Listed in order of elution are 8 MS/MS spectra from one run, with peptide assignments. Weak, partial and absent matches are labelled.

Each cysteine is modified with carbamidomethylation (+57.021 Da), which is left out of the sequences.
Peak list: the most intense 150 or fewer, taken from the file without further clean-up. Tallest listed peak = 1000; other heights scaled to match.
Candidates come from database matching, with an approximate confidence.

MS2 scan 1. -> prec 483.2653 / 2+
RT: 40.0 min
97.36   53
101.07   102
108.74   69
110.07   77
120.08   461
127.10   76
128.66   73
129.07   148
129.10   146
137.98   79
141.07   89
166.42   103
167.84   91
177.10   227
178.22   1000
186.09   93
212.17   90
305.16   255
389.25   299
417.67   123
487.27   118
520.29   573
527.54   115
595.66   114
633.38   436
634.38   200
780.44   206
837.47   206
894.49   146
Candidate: AGGFLMK(gg)K - good
Peak labels: {"389.25": "y2", "520.29": "y3", "633.38": "y4", "780.44": "y5", "837.47": "y6", "894.49": "y7", "129.07": "b2", "186.09": "b3", "129.10": "y1-H2O", "101.07": "a2", "487.27": "int(LMK(gg))", "120.08": "imm F", "634.38": "y4 iso1"}

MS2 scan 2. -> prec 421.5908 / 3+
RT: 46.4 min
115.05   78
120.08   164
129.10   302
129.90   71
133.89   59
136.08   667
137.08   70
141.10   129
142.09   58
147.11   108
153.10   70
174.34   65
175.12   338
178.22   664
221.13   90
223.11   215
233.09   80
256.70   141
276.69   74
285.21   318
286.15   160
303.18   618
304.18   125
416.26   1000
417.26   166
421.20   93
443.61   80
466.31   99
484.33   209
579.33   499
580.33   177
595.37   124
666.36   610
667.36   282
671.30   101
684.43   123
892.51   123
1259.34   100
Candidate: KK(gg)LLSYIQR - fair / K(gg)KLLSYIQR - speculative
Peak labels for the first candidate: {"175.12": "y1", "303.18": "y2", "416.26": "y3", "579.33": "y4", "666.36": "y5", "892.51": "y7", "484.33": "b3", "684.43": "b5", "286.15": "y2-NH3", "466.31": "b3-H2O", "136.08": "imm Y", "137.08": "imm Y iso1", "304.18": "y2 iso1", "580.33": "y4 iso1"}

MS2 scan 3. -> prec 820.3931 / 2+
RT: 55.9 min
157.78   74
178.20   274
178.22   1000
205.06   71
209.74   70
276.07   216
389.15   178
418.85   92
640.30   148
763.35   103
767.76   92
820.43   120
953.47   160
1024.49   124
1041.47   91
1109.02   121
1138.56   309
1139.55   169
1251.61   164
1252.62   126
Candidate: DCLINAAK(gg)TSMSSK - good
Peak labels: {"640.30": "y6", "953.47": "y8", "1138.56": "y10", "276.07": "b2", "389.15": "b3", "1139.55": "y10 iso1"}

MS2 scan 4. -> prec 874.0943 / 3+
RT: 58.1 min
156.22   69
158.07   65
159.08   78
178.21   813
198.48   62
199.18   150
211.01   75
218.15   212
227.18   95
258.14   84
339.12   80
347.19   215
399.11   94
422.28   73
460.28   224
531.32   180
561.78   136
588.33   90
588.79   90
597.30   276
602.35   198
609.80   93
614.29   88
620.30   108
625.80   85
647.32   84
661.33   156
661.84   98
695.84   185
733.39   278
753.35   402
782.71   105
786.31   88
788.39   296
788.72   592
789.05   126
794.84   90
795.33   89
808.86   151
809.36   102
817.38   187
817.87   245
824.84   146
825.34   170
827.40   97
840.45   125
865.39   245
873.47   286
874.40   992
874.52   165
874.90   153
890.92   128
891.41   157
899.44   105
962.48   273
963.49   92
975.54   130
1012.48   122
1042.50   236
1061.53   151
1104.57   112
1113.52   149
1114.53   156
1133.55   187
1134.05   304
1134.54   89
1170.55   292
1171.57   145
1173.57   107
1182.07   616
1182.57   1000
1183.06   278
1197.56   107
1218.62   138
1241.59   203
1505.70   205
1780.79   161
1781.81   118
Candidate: ILGENAK(gg)PNYGCQVTIQSEQEK - tentative
Peak labels: {"620.30": "y5", "962.48": "y8", "1061.53": "y9", "1780.79": "y15", "890.92": "y15^2+", "1197.56": "y20^2+", "227.18": "b2", "840.45": "b7", "258.14": "y2-H2O", "1171.57": "y10-H2O", "199.18": "a2", "891.41": "y15^2+ iso1", "963.49": "y8 iso1", "1781.81": "y15 iso1"}

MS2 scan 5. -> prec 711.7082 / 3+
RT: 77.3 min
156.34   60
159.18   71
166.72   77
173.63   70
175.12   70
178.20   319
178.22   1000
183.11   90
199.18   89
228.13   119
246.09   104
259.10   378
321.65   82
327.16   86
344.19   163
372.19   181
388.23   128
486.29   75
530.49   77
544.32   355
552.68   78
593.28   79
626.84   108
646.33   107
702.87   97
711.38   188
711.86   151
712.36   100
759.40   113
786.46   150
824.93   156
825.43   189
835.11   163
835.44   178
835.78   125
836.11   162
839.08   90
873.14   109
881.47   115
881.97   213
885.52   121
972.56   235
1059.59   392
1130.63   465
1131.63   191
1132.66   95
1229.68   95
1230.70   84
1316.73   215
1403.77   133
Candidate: SGNIINMSSVASSVK(gg)GVVNR - firm
Peak labels: {"175.12": "y1", "388.23": "y3", "544.32": "y5", "786.46": "y6", "885.52": "y7", "972.56": "y8", "1059.59": "y9", "1130.63": "y10", "1316.73": "y12", "1403.77": "y13", "824.93": "y15^2+", "881.47": "y16^2+", "259.10": "b3", "372.19": "b4", "759.40": "y14-NH3^2+", "344.19": "a4", "228.13": "int(NI)", "246.09": "int(NM)", "825.43": "y15^2+ iso1", "881.97": "y16^2+ iso1", "1131.63": "y10 iso1"}

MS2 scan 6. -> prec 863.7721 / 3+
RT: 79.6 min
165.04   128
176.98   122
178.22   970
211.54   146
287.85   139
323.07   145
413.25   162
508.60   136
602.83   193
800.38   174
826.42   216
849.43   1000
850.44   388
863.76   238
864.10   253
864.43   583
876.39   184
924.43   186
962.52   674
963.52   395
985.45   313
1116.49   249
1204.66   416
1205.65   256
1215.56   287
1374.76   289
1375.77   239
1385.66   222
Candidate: APGMNSLEQGMVGLK(gg)IGDVSSSAVK - good
Peak labels: {"849.43": "y9", "962.52": "y10", "1204.66": "y11", "602.83": "y11^2+", "1374.76": "y13", "800.38": "b8", "985.45": "b10", "1116.49": "b11", "1215.56": "b12", "1385.66": "b14", "413.25": "int(GLK(gg))", "850.44": "y9 iso1", "963.52": "y10 iso1", "1375.77": "y13 iso1"}

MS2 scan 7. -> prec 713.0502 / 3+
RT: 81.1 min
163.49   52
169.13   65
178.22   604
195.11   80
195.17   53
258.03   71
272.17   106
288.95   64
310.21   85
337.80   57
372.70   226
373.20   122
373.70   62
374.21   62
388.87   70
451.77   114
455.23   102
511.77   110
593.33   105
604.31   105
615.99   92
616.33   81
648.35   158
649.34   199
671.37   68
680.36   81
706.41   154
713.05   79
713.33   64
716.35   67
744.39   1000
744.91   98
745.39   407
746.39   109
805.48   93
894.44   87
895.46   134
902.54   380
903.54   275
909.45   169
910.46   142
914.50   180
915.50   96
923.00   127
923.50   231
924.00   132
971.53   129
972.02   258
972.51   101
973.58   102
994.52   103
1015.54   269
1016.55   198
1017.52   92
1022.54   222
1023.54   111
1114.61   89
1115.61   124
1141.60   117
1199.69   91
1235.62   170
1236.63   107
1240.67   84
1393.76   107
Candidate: KGPEFTK(gg)DFAPVIVEAFK - tentative / K(gg)GPEFTKDFAPVIVEAFK - speculative
Peak labels for the first candidate: {"593.33": "y5", "706.41": "y6", "805.48": "y7", "902.54": "y8", "451.77": "y8^2+", "973.58": "y9", "1235.62": "b10", "716.35": "b12^2+", "713.05": "precursor^3+", "903.54": "y8 iso1"}

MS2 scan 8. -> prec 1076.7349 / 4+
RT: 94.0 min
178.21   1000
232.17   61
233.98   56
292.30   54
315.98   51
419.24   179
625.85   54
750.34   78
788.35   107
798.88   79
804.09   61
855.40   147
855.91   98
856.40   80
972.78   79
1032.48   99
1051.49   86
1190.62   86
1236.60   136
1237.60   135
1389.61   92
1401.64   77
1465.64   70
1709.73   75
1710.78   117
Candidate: GADPFKGDPFQNDPFAEQQTTSTDPFGGDPFK(gg)ESDPFR - tentative
Peak labels: {"419.24": "y3", "750.34": "y6", "1236.60": "y9", "855.40": "y14^2+", "788.35": "b8", "1032.48": "b10", "1389.61": "b13", "855.91": "y14^2+ iso1", "1237.60": "y9 iso1"}

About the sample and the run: Species sampled: Homo sapiens. Sample conditions: strain: HEK293T; material: cells; genotype: mysterin RZ finger mutant (H4509A) overexpression; extract: K-ε-GG ubiquitin remnant peptide enrichment. The protein sample was treated with trypsin for digestion. Instrument and fragmentation method: Orbitrap Fusion Lumos, HCD.